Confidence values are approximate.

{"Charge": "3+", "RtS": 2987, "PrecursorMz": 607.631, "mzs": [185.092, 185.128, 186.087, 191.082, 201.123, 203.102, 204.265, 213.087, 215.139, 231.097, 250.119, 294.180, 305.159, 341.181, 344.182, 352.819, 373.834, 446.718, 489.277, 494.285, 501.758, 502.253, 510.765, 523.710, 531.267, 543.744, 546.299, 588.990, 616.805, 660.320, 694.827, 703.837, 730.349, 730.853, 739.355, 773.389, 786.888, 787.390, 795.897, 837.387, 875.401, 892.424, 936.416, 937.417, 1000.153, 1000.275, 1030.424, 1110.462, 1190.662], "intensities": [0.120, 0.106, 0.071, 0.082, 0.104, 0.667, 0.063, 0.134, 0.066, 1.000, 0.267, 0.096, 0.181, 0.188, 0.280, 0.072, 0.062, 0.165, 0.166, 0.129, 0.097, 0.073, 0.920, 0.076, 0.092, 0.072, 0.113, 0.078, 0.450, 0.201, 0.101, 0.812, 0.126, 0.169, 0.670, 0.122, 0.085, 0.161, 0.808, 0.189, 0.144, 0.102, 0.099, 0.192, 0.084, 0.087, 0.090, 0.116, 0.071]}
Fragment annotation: internal-SP at 185.092, internal-LA at 185.128, a2 at 203.102, b2-H2O at 213.087, b2 at 231.097, y4²⁺ at 305.159, internal-PDK at 341.181, b3 at 344.182, y7²⁺ at 446.718, y3 at 494.285, y8-H2O²⁺ at 501.758, b5 at 502.253, y8²⁺ at 510.765, y10²⁺ at 616.805, y11²⁺ at 660.320, y12-H2O²⁺ at 694.827, y12²⁺ at 703.837, y13-H2O²⁺ at 730.349, y13-H2O²⁺ isotope at 730.853, y13²⁺ at 739.355, y14-H2O²⁺ at 786.888, y14-NH3²⁺ at 787.390, y14²⁺ at 795.897, y7-NH3 at 875.401, y7 at 892.424
Peptide: TELASSPDKPADDRYR [secure, 99%]
PTMs: none | Chemical formula: C76H121N23O29 | Calculated mass: 1819.8701 Da | Explained intensity: 76% | Bond coverage: 9 of 15 | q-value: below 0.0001 | Precursor neutral mass: 1819.871 Da

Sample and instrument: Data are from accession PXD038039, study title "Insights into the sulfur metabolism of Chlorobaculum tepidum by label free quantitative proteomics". Organism: Chlorobaculum tepidum TLS. The digesting enzyme was trypsin. Tandem mass spectra were obtained by HCD.